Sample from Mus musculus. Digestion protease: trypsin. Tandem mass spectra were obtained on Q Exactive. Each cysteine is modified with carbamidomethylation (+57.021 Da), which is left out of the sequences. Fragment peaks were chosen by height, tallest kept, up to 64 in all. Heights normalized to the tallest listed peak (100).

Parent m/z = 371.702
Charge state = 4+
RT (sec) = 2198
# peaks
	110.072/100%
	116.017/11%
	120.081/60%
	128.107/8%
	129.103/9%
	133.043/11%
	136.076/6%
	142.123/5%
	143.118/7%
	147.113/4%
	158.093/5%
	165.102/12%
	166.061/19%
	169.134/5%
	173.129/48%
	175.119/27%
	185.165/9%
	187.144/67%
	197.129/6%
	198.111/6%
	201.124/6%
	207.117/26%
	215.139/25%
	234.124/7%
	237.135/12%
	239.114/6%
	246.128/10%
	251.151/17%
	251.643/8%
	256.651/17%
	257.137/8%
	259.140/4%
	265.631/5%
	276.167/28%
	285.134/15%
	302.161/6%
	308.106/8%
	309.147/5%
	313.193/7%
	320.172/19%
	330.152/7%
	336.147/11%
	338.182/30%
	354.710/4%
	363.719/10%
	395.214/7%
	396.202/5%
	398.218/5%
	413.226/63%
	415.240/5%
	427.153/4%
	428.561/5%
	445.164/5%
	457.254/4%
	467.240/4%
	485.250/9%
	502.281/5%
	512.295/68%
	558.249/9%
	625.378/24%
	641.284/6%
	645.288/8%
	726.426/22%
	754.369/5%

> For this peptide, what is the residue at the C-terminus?
R, that is, arginine.

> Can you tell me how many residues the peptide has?
12 residues long.

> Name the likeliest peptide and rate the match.
SIHFCITLVHTR (very high, 99%)

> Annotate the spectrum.
  175.119 y1
  276.167 y2
  413.226 y3
  207.117 y3 2+
  512.295 y4
  256.651 y4 2+
  625.378 y5
  313.193 y5 2+
  726.426 y6
  363.719 y6 2+
  428.561 y10 3+
  201.124 b2
  338.182 b3
  485.250 b4
  645.288 b5
  158.093 y1-NH3
  259.140 y2-NH3
  395.214 y3-H2O
  396.202 y3-NH3
  198.111 y3-H2O 2+
  354.710 y6-H2O 2+
  320.172 b3-H2O
  467.240 b4-H2O
  234.124 b4-H2O 2+
  173.129 a2
  457.254 a4
  187.144 internal IT-CO
  197.129 internal IT-H2O
  215.139 internal IT
  237.135 internal VH
  239.114 internal HT
  251.151 internal IH
  285.134 internal HF
  308.106 internal FC
  398.218 internal IHF
  445.164 internal HFC
  558.249 internal IHFC
  110.072 imm. H
  120.081 imm. F
  133.043 imm. C(cam)

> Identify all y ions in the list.
y1, y2, y3, y4, y5, y6 and y10.

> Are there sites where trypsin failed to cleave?
No, none.